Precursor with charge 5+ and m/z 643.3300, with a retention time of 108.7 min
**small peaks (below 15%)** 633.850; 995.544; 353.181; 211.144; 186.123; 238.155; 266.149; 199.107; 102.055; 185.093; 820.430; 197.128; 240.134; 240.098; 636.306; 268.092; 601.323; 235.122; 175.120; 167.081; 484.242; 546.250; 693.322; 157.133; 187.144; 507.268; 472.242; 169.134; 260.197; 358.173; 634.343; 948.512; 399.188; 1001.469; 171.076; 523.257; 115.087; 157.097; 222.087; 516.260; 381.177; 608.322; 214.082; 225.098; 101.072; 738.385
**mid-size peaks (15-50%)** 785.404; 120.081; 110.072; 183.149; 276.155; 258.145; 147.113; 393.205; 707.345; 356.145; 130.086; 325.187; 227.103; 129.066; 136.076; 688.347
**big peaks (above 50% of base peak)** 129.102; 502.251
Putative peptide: [+42.0106]-M[+15.9949]SSTIFSTGGKDPLSANHSLKPLPSVPEEK
Probability: 60%
Precursor neutral mass: 3211.614 Da
Fragment matches: y1-H2O at 129.102, y4 at 502.251, y7 at 785.404, Imm-F at 120.081, Imm-H at 110.072, y2 at 276.155, y2-H2O at 258.145, y1 at 147.113, y7 2+ at 393.205, int(PEE) at 356.145, y1-NH3 at 130.086, y6 at 688.347, y9 at 995.544, Imm-E at 102.055, y5 at 601.323, y4-H2O at 484.242, int(GGKD) at 358.173

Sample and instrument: Species sampled: Homo sapiens. Recorded for this sample: material: peripheral blood mononuclear cells; treatment: inflammatory stimulation; extract: cytoplasmic protein fraction; method: Q Exactive, shotgun LC-MS/MS. Peptides were produced with trypsin as the protease. Fragmentation = HCD.